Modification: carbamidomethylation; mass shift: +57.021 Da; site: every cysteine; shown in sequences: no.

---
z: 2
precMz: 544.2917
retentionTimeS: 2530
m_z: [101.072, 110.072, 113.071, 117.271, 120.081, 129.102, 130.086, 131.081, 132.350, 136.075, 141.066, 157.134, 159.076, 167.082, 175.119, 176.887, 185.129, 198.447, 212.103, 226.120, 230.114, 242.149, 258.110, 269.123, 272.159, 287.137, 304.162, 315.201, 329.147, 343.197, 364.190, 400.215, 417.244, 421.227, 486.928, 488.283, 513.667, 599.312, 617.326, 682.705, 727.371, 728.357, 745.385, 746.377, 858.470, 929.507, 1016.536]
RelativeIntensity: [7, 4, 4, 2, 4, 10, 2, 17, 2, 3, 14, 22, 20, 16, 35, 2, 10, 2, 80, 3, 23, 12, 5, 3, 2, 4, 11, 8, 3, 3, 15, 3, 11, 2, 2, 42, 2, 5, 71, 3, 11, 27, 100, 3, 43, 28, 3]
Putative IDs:
1) ASALQEALER (confident, 99%)
Mass error: +1.8 ppm | Backbone bonds with an ion: 9 of 9 | Observed mass: 1086.569 Da
Assigned peaks:
* 101.07 = imm. Q
* 131.08 = a2
* 141.07 = b2-H2O
* 157.13 = internal-AL-CO
* 159.08 = b2
* 175.12 = y1
* 185.13 = internal-AL
* 212.10 = b3-H2O
* 230.11 = b3
* 242.15 = internal-LQ
* 258.11 = internal-QE
* 272.16 = internal-SAL
* 287.14 = y2-NH3
* 304.16 = y2
* 315.20 = a4
* 329.15 = internal-QEA
* 343.20 = b4
* 364.19 = y6-H2O++
* 400.22 = y3-NH3
* 417.24 = y3
* 421.23 = y7-NH3++
* 488.28 = y4
* 599.31 = y5-H2O
* 617.33 = y5
* 727.37 = y6-H2O
* 728.36 = y6-NH3
* 745.39 = y6
* 858.47 = y7
* 929.51 = y8
* 1016.54 = y9

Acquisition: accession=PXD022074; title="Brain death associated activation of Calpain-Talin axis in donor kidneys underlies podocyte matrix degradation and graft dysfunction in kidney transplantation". Species: Homo sapiens. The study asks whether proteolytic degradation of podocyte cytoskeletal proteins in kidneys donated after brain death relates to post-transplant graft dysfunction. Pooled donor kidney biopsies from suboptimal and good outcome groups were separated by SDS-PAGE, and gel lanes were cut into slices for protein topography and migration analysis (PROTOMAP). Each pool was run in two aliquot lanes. Experimental condition: run type: fraction series; material: kidney cortex biopsy, pooled; fraction: gel slice 14. The peptides result from digestion with trypsin. The measurements were made on Q Exactive HF.